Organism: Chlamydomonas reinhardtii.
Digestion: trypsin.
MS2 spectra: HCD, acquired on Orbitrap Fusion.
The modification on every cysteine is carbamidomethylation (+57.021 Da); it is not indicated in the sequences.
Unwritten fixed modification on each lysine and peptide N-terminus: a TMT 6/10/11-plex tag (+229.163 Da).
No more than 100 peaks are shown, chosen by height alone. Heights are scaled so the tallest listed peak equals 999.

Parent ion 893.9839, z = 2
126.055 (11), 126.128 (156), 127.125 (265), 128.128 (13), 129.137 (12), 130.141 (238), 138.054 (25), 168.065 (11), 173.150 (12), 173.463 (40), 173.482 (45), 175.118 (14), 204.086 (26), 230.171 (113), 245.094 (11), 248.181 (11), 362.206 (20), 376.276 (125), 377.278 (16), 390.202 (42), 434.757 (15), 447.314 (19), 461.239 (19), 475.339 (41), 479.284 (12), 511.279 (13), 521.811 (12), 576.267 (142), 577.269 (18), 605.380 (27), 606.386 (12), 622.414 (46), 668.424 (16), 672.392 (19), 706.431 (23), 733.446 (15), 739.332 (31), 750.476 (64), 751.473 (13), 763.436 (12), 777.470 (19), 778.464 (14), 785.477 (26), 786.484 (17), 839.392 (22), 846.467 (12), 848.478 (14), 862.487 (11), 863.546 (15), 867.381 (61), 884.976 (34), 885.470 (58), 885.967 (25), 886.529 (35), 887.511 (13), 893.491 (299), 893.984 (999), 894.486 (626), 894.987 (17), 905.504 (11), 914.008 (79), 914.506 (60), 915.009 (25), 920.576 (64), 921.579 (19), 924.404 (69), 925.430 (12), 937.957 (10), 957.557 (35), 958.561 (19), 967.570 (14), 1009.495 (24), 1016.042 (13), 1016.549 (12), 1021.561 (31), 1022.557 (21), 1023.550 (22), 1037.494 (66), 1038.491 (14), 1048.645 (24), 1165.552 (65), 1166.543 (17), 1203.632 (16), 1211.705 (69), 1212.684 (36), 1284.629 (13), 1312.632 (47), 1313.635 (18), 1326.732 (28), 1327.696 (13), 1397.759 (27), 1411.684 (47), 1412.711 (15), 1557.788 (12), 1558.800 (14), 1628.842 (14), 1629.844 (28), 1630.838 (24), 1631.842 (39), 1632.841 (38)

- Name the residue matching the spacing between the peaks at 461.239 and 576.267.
  The spacing of 115.028 matches aspartate (D), whose residue mass is 115.027.

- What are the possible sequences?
  CADYQGIQFVK, confident, 99%

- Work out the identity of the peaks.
  376.276 [y1]; 475.339 [y2]; 622.414 [y3]; 750.476 [y4]; 863.546 [y5]; 920.576 [y6]; 1048.645 [y7]; 1211.705 [y8]; 1326.732 [y9]; 1397.759 [y10]; 390.202 [b1]; 461.239 [b2]; 576.267 [b3]; 739.332 [b4]; 867.381 [b5]; 924.404 [b6]; 1037.494 [b7]; 1165.552 [b8]; 1312.632 [b9]; 1411.684 [b10]; 605.380 [y3-NH3]; 733.446 [y4-NH3]; 362.206 [a1]; 839.392 [a5]; 1009.495 [a7]; 1284.629 [a9]; 884.976 [p-H2O^2+]; 885.470 [p-NH3^2+]; 893.984 [p^2+]; 230.171 [whole tag]; 126.128 [tag reporter]; 127.125 [tag reporter]; 128.128 [tag reporter]; 129.137 [tag reporter]; 130.141 [tag reporter]; 377.278 [y1 iso1]; 577.269 [b3 iso1]; 606.386 [y3-NH3 iso1]; 751.473 [y4 iso1]; 885.967 [p-NH3^2+ iso1]; 894.486 [p^2+ iso1]; 894.987 [p^2+ iso2]; 921.579 [y6 iso1]; 1038.491 [b7 iso1]; 1313.635 [b9 iso1]

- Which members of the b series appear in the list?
  b1, b2, b3, b4, b5, b6, b7, b8, b9 and b10.

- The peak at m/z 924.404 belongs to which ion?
  The peak at m/z 924.404 is b6: the first 6 residues (CADYQG), charge 1+.

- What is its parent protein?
  Intraflagellar transport protein 121 (CHLRE_11g475000v5, A8JFR3), residues 713 to 723.

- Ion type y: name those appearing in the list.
  y1, y2, y3, y4, y5, y6, y7, y8, y9 and y10.